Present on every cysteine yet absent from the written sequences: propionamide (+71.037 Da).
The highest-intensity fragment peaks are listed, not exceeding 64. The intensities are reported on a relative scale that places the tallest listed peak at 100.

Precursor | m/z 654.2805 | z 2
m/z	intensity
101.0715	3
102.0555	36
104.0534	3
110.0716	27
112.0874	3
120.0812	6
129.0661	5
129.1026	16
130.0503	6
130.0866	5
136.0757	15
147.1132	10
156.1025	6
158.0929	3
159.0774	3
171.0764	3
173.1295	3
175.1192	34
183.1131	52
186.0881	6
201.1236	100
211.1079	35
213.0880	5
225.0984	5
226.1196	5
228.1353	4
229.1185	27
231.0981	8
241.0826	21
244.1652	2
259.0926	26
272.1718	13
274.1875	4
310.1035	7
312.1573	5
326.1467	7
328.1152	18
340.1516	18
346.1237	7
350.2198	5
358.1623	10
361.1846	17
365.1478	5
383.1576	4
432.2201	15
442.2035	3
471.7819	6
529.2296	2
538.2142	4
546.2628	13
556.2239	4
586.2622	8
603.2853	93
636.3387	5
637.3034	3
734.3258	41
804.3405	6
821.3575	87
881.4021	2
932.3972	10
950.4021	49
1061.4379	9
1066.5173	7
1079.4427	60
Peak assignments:
  175.1192 y1 +R
  361.1846 y3 +GE
  432.2201 y4 +A
  546.2628 y5 +N
  603.2853 y6 +G
  734.3258 y7 +M
  821.3575 y8 +S
  950.4021 y9 +E
  1079.4427 y10 +E
  229.1185 b2 +EV
  358.1623 b3 +E
  158.0929 y1-NH3
  586.2622 y6-NH3
  932.3972 y9-H2O
  1061.4379 y10-H2O
  211.1079 b2-H2O
  340.1516 b3-H2O
  556.2239 b5-H2O
  102.0555 a1
  201.1236 a2
  101.0715 internal AG-CO
  129.0661 internal AG
  186.0881 internal NA
  231.0981 internal EE-CO
  241.0826 internal EE-H2O
  259.0926 internal EE
  328.1152 internal EES-H2O
  346.1237 internal EES
  104.0534 imm. M
  112.0874 imm. R-NH3
Peptide call: EVEESMGNAGER - 0.99
Formula: C50H82N16O23S; Calculated mass: 1306.5459 Da; Neutral mass: 1306.546 Da

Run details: Cleavage enzyme: trypsin. Measurements were performed with Q Exactive as the instrument.